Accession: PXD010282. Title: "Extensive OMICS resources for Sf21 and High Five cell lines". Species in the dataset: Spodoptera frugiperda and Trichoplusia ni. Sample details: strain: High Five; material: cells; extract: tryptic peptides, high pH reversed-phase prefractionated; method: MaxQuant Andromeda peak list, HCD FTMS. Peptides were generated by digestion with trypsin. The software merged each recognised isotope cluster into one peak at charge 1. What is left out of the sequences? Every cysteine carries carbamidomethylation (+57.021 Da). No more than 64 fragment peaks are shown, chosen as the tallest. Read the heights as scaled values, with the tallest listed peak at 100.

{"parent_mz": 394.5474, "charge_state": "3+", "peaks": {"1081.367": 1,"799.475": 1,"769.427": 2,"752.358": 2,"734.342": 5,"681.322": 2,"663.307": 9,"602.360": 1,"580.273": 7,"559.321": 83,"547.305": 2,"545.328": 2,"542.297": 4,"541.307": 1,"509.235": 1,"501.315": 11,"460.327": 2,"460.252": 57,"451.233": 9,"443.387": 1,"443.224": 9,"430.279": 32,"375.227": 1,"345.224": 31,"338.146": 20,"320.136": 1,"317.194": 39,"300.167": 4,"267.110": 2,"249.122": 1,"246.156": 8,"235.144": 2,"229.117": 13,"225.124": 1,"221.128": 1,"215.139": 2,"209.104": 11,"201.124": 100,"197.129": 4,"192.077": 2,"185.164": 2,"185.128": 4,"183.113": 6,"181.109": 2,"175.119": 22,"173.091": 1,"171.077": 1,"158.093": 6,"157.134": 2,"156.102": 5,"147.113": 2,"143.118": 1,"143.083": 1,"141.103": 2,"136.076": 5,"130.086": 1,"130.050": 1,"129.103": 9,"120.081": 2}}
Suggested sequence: AHELETALAAR - weak; alternatively AHELEATLAAR - very weak
Two adjacent residues could be the other way round.
Peak labels under the best match: 175.119 y1 +R, 246.156 y2 +A, 317.194 y3 +A, 430.279 y4 +L, 501.315 y5 +A, 602.360 y6 +T, 209.104 b2 +AH, 338.146 b3 +E, 451.233 b4 +L, 580.273 b5 +E, 681.322 b6 +T, 752.358 b7 +A, 158.093 y1-NH3, 300.167 y3-NH3, 320.136 b3-H2O, 663.307 b6-H2O, 734.342 b7-H2O, 181.109 a2, 509.235 int HELE